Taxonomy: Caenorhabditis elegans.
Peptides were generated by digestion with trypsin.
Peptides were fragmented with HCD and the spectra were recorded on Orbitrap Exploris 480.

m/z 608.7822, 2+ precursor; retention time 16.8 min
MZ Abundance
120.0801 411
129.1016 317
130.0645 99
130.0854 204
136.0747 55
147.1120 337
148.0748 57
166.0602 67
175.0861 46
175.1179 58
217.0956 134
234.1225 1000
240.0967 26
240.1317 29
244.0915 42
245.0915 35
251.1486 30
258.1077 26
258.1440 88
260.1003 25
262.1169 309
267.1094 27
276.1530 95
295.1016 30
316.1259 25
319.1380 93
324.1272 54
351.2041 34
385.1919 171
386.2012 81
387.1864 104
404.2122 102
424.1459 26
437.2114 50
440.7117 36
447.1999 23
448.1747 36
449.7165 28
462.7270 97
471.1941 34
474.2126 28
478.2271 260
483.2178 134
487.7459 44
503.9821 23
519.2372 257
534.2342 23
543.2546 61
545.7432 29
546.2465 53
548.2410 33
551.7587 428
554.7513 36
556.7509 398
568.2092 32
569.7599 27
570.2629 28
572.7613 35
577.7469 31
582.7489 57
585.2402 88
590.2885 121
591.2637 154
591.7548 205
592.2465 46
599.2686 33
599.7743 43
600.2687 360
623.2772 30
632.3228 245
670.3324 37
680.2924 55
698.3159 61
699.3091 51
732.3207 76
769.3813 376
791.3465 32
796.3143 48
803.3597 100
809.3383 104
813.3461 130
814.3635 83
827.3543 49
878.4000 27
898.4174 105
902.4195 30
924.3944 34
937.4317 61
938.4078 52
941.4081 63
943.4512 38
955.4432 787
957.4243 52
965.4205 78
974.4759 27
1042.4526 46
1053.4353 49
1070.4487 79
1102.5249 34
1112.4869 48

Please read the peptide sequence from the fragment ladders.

With a charge of 2+, the precursor at m/z 608.7822 amounts to 1215.550 Da as a neutral molecule.

From the C-terminus, the y series, with water plus one proton (19.018) as its origin:
y1 147.1120: +128.0942 = K
y2 276.1530: +129.0410 = E
y3 404.2122: +128.0592 = Q
y4 519.2372: +115.0250 = D
y5 632.3228: +113.0856 = L/I
y6 769.3813: +137.0585 = H
y7 898.4174: +129.0361 = E
y8 955.4432: +57.0258 = G
y9 1102.5249: +147.0817 = F
Interval from the last y ion to the full peptide (MH+): 114.03 = N

b series | from N-terminus | start H+ (1.007):
b2 262.1169: +261.1096 = a gap that fits F + N (order open)
b3 319.1380: +57.0211 = G
b4 448.1747: +129.0367 = E
b5 585.2402: +137.0655 = H
b6 698.3159: +113.0757 = L/I
b7 813.3461: +115.0302 = D
b8 941.4081: +128.0620 = Q
b9 1070.4487: +129.0406 = E
Whole peptide (MH+, less water) minus the last b ion: 128.10 = K

The peptide matched here is NFGEHLDQEK; its mass is calculated as 1215.552 Da. Caveat: nothing in these steps tells L from I.

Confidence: 0.99
Annotation: 234.12 [a2], 955.44 [y8], 551.76 [y9^2], 120.08 [immonium F], 769.38 [y6], 600.27 [precursor-NH3^2], 147.11 [y1], 129.10 [y1-H2O], 262.12 [b2], 478.23 [y8^2], 519.24 [y4], 632.32 [y5], 130.09 [y1-NH3], 385.19 [y6^2], 813.35 [b7], 898.42 [y7], 387.19 [y3-NH3], 404.21 [y3], 276.15 [y2], 319.14 [b3], 258.14 [y2-H2O], 585.24 [b5], 386.20 [y3-H2O], 1070.45 [b9], 941.41 [b8], 937.43 [y8-H2O], 698.32 [b6], 324.13 [internal GEH], 938.41 [y8-NH3], 437.21 [internal GEHL], 1053.44 [b9-NH3], 796.31 [b7-NH3], 1042.45 [a9], 599.77 [precursor-H2O^2], 244.09 [internal DQ], 448.17 [b4], 440.71 [y7-H2O^2], 245.09 [b2-NH3], 1102.52 [y9], 471.19 [internal FGEH], 568.21 [b5-NH3], 251.15 [internal HL], 449.72 [y7^2], 267.11 [internal EH], 240.10 [internal QE-H2O], 258.11 [internal QE]